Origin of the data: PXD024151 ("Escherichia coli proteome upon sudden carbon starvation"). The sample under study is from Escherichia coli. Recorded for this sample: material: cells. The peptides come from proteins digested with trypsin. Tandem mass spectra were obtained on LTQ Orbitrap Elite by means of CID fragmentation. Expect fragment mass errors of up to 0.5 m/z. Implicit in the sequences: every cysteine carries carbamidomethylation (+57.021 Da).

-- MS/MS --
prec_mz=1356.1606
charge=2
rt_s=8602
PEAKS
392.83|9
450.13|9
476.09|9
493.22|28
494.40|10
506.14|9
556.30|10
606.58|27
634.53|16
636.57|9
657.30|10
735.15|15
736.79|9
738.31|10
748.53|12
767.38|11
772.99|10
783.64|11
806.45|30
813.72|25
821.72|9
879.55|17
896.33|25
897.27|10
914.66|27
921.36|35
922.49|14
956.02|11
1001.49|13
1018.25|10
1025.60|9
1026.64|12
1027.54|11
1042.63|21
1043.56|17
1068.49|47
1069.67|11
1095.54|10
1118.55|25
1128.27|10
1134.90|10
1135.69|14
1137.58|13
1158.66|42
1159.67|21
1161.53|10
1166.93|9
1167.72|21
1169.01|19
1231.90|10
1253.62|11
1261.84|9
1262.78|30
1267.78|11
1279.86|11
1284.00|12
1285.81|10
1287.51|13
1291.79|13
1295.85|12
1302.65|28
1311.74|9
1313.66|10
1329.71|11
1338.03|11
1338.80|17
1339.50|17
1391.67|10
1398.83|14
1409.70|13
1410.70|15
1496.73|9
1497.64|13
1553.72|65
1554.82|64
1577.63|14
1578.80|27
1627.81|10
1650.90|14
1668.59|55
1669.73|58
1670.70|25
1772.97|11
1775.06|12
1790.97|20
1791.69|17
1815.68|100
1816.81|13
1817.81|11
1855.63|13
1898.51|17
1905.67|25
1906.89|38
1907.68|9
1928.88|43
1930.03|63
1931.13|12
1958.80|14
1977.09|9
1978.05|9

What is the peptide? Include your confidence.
{"MGPGQALQLFDGSNQVFDAEITSASK": "99%"}

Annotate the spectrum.
493.22: y5, 494.40: y5 isotope, 806.45: y8, 879.55: b9-17, 896.33: b9, 897.27: b9 isotope, 921.36: y9, 922.49: y9 isotope, 1025.60: b10-18, 1068.49: y10, 1069.67: y10 isotope, 1158.66: b11, 1159.67: b11 isotope, 1167.72: y11, 1295.85: y12, 1302.65: b13, 1391.67: y13-18, 1409.70: y13, 1496.73: y14, 1553.72: y15, 1554.82: y15 isotope, 1668.59: y16, 1669.73: y16 isotope, 1790.97: b17, 1815.68: y17, 1816.81: y17 isotope, 1905.67: b18, 1928.88: y18, 1930.03: y18 isotope, 1958.80: b19-18

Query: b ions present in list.
b9, b11, b13, b17 and b18.

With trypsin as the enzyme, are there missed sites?
None were missed.